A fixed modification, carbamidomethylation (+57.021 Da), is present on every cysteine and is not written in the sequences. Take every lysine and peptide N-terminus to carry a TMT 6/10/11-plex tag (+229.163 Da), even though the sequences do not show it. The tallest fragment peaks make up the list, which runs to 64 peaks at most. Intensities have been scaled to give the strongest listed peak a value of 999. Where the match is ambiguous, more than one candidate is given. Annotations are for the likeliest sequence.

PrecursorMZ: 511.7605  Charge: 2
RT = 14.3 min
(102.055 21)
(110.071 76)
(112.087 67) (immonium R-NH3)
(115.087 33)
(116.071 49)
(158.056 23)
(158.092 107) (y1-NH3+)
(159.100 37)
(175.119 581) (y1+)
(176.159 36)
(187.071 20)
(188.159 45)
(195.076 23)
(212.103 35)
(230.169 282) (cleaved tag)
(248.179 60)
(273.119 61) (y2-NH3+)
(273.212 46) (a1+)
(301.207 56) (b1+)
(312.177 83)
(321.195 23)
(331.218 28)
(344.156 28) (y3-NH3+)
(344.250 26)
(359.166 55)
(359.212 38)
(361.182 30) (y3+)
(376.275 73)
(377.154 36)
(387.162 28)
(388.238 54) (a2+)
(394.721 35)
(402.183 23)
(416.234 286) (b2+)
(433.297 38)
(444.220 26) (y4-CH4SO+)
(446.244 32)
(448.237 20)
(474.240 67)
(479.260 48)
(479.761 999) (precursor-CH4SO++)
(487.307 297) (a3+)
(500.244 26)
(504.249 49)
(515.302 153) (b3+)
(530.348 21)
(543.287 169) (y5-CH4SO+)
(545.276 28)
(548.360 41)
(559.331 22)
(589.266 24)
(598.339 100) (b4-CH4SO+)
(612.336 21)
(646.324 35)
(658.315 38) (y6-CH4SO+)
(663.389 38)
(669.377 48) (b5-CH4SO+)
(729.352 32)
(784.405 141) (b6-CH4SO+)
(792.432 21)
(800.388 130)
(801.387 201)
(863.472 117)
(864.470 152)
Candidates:
  ADVM(+15.99)ADR (high)
Modified residues: oxidation on M4; Molecular formula: C38[13C]4H72N11[15N]O15S; Monoisotopic mass: 1021.5065 Da; Error: -0.1 ppm; Bonds covered: 5 of 6; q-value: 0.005; Protein match: NAD-dependent protein deacetylase sirtuin-3, mitochondrial (SIRT3, Q9NTG7); Location: 270-276; Measured neutral mass: 1021.506 Da; Order not shown by the fragments: A5-D6

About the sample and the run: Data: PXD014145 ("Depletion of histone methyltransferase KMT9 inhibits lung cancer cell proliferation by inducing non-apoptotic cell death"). Species sampled: Homo sapiens. Sample details: strain: A549; material: cells; time: 3 days after transfection; medium: DMEM with 10% fetal calf serum; mixed conditions: siControl and siKMT9alpha knock-down, 4 replicates each. The protease used was trypsin. Measured on Q Exactive (HCD).